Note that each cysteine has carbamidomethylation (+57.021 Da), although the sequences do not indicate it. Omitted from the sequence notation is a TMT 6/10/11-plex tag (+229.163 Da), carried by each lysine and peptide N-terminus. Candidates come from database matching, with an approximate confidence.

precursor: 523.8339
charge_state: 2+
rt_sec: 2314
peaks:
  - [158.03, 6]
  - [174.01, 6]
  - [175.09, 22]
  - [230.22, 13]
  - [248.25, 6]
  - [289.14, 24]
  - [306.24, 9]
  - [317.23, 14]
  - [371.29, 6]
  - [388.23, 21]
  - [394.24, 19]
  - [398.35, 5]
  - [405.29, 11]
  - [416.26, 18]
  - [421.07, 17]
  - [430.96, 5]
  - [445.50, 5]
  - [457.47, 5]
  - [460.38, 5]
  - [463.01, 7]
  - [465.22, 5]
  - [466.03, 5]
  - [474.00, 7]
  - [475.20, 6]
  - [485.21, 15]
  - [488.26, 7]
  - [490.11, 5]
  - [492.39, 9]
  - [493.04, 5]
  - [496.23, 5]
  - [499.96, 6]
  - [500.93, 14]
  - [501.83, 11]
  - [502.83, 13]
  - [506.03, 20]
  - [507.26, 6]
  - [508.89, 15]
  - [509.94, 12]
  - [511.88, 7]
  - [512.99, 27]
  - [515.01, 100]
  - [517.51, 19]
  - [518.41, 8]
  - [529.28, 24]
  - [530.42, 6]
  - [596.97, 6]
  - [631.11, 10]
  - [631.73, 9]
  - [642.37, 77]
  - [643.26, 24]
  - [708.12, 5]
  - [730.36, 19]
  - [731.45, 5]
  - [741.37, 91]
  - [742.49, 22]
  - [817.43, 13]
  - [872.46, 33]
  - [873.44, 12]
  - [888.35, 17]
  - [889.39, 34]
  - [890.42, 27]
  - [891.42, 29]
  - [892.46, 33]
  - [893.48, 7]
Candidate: SVLIVMR
Match confidence: confident, 99%
Matched intensity: 51%; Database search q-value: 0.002; From protein: SLIT-ROBO Rho GTPase-activating protein 1 (SRGAP1, Q7Z6B7); Position in protein: 626-632; Protein's organism: Homo sapiens; Stretches of unproven order: none
Fragment matches: 175.09 -> y1 | 306.24 -> y2 | 405.29 -> y3 | 730.36 -> y6 | 317.23 -> b1 | 416.26 -> b2 | 529.28 -> b3 | 642.37 -> b4 | 741.37 -> b5 | 872.46 -> b6 | 158.03 -> y1-NH3 | 289.14 -> a1 | 388.23 -> a2 | 515.01 -> parent-H2O²⁺ | 530.42 -> b3 iso1 | 643.26 -> b4 iso1 | 731.45 -> y6 iso1 | 742.49 -> b5 iso1 | 873.44 -> b6 iso1

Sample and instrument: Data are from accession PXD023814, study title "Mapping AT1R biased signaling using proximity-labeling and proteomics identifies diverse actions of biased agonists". Species of origin: Homo sapiens. Sample conditions: material: cells (streptavidin-enriched proximity-labeled proteins); genotype: doxycycline-inducible AT1R-APEX overexpression; extract: biotin-streptavidin enrichment; method: TMT multiplexed labeling, Orbitrap. Digestion of the proteins employed trypsin. Frag. method: CID. MS2 resolution: low (0.5 m/z tolerance).